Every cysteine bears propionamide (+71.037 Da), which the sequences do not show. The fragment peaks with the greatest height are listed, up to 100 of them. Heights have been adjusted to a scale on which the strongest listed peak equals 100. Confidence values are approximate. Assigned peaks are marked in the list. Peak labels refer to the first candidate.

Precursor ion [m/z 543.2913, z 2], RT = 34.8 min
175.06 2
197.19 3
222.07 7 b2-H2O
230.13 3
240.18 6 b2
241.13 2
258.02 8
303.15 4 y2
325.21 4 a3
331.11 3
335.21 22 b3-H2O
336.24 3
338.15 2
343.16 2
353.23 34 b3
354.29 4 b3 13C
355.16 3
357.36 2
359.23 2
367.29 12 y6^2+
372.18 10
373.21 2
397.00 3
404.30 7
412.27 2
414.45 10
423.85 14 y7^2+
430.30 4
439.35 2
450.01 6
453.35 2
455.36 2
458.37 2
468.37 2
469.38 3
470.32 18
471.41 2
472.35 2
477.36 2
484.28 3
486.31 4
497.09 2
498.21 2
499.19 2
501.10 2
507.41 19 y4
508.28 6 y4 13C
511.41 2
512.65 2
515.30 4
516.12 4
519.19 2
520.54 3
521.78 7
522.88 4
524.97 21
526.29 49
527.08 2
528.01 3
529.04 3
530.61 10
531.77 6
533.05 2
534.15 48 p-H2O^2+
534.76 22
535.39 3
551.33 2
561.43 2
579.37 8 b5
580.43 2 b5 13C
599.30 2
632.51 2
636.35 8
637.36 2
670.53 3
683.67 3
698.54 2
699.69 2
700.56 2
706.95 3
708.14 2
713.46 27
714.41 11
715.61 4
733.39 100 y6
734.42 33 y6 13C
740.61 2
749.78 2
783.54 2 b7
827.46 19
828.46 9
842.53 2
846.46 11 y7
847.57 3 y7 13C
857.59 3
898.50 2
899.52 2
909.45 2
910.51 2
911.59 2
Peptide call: (pyro)-QKLPEGFQR
Est. probability: 99%
PTMs: cyclisation to pyroglutamate on the N-terminus
Monoisotopic mass: 1084.5665 Da
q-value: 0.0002
Residues the ladder does not order: Q1-K2, P4-E5, G6-F7, Q8-R9

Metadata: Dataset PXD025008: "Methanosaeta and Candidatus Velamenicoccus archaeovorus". Experimental condition: run type: fraction series; organism: Methanosaeta and Candidatus Velamenicoccus archaeovorus (enrichment culture); material: cells; medium: methanogenic medium with limonene as carbon source; extract: 10 000 S pellet (10kS cells); fraction: gel slice 02. Protease: trypsin. Note that the data were acquired on LTQ Orbitrap Velos with CID fragmentation. Low-resolution MS/MS; allow 0.5 m/z on fragment masses.